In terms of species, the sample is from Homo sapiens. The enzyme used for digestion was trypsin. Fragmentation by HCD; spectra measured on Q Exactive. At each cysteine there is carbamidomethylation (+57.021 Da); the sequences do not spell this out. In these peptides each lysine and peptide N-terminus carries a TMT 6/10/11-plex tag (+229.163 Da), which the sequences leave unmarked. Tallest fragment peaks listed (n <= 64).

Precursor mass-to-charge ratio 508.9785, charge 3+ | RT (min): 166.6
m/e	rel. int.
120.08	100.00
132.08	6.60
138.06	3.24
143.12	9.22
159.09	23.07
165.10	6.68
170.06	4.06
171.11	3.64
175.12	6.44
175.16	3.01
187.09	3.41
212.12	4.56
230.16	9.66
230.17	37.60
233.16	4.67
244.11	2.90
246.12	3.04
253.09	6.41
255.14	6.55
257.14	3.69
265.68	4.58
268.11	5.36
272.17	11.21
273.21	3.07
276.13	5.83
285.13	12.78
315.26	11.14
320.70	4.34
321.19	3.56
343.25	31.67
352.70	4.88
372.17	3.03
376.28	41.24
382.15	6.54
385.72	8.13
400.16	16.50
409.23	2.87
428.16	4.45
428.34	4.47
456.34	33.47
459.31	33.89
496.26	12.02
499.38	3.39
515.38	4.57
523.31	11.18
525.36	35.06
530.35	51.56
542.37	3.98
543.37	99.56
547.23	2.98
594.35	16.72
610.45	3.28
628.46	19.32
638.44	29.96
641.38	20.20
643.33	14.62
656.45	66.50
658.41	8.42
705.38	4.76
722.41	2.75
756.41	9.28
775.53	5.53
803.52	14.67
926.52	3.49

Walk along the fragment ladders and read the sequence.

The neutral mass of the precursor (m/z 508.9785, 3+) is 1523.914 Da.

Series: y; read from: C-terminus; start: water plus a proton (19.018):
y1 376.28: +357.26 = K(+229.16)
y2 523.31: +147.03 = M(+15.99)
y3 594.35: +71.04 = A
y4 722.41: +128.06 = Q
From the final y ion to the whole peptide (MH+): 802.51 = a stretch that the mass alone does not identify

We read the b series from the N-terminus, starting from a proton (1.007):
b1 343.25: +342.24 = L/I with the terminal +229.16
b2 456.34: +113.09 = L/I
b3 543.37: +87.03 = S
b4 656.45: +113.08 = L/I
b5 803.52: +147.07 = F

The peptide in the match is LISLFQAM(+15.99)K, at 1523.915 Da by calculation. Note that the steps do not separate L from I.

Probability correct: 0.99
Interpreted peaks: 120.08 = imm(F), 230.17 = cleaved tag, 276.13 = internal-FQ, 315.26 = a1, 343.25 = b1, 376.28 = y1, 428.34 = a2, 456.34 = b2, 459.31 = y2-64, 515.38 = a3, 523.31 = y2, 525.36 = b3-18, 530.35 = y3-64, 543.37 = b3, 594.35 = y3, 628.46 = a4, 638.44 = b4-18, 656.45 = b4, 658.41 = y4-64, 705.38 = y4-17, 722.41 = y4, 775.53 = a5, 803.52 = b5